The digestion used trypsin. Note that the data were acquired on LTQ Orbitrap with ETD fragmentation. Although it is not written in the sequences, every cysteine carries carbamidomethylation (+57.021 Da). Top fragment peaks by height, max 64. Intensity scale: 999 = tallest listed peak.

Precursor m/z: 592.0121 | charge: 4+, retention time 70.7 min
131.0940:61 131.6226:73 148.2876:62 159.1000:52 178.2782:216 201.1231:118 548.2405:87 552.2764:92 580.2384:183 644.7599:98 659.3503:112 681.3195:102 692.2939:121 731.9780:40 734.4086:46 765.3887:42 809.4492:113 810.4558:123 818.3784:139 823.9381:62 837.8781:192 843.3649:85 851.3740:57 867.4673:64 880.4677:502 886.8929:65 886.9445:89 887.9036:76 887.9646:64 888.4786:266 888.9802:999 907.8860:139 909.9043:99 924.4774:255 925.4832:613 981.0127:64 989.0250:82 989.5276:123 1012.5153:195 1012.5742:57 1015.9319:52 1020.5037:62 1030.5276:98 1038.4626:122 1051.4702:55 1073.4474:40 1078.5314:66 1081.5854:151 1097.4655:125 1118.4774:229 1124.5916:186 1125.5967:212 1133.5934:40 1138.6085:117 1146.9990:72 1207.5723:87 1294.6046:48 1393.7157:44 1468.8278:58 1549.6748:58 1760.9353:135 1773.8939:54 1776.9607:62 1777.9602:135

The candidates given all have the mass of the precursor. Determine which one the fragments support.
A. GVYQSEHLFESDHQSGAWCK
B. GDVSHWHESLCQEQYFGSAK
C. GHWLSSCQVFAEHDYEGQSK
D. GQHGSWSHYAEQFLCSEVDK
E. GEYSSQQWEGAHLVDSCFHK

A fits best. Ion matches (c and z): 17 for A, 2 for B, 2 for C, 2 for D and 2 for E.

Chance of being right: 99%
Fragment assignments:
z1 131.0940
z4 548.2405
z6 692.2939
z10^2 580.2384
z11^2 644.7599
z14^2 843.3649
z15^2 907.8860
c5 552.2764
c6 681.3195
c7 818.3784
c9 1078.5314
c10 1207.5723
c11 1294.6046
c14^2 837.8781
c16^2 909.9043
c18^2 1038.4626
c19^2 1118.4774
z9+H 1073.4474
z13+H 1549.6748